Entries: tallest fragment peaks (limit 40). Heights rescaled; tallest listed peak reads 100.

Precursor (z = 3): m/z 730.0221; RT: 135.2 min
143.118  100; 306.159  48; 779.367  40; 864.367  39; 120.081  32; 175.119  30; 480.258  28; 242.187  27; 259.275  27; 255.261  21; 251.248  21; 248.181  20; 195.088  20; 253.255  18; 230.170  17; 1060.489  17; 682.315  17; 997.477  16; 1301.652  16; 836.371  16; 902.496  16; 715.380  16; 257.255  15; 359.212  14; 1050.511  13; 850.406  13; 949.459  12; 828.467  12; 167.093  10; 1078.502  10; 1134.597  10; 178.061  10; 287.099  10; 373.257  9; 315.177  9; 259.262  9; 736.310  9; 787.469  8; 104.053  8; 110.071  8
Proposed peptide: MFRDEGQLTLFAPSDSAFR
ID confidence: near certain
Other candidates: none found
Modifications: none; Precursor mass error: +1.2 ppm; Matched intensity: 36%; Bonds covered: 9 of 18; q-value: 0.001; Protein: Transforming growth factor-beta-induced protein (MGAL_10B071309, A0A8B6C1U1); Protein positions: 366-384; Order taken from the database: M1-G6, L8-T9, S14-D15, S16-F18
Labelled peaks:
104.05 imm. M
120.08 imm. F
175.12 y1+
480.26 y4+
682.32 y6+
736.31 b6+
779.37 y7+
836.37 a7+
850.41 y8+
864.37 b7+
997.48 y9+
1050.51 a9+
1060.49 b9-H2O+
1078.50 b9+

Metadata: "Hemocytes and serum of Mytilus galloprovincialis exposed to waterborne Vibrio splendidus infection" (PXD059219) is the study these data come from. Taxon: Mytilus galloprovincialis. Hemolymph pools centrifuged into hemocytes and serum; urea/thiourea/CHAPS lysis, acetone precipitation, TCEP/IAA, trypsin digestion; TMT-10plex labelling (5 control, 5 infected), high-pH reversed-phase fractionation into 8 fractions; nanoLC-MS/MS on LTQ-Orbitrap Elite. For digestion, trypsin was used. Instrument = LTQ Orbitrap Elite.